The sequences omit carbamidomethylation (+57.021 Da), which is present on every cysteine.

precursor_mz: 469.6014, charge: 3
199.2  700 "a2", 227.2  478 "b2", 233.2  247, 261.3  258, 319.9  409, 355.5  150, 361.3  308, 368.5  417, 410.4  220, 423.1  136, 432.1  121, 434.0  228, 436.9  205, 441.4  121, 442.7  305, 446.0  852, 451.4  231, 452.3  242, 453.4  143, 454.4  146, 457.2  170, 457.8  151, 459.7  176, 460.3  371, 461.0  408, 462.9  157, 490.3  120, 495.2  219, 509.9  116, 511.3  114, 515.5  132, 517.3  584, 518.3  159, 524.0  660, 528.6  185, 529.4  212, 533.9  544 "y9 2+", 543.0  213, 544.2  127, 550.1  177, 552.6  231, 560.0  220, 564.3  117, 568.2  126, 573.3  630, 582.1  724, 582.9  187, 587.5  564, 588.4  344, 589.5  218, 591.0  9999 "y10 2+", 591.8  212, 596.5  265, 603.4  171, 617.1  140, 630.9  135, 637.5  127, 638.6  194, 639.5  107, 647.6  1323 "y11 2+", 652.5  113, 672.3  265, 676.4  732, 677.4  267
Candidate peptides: {"LLNSLLDSKFEK": 0.99}
Calculated monoisotopic mass: 1405.7817 Da
Share of listed intensity explained: 46%
Backbone bonds with an ion: 3 of 11
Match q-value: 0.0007
Precursor neutral mass: 1405.782 Da

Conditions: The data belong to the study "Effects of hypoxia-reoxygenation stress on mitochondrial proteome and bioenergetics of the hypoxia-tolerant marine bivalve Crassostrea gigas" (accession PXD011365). Organism: Magallana gigas. Recorded for this sample: material: gill mitochondria; extract: phosphoprotein-enriched mitochondrial proteins. Digestion: trypsin. Low-resolution MS/MS; allow 0.5 m/z on fragment masses.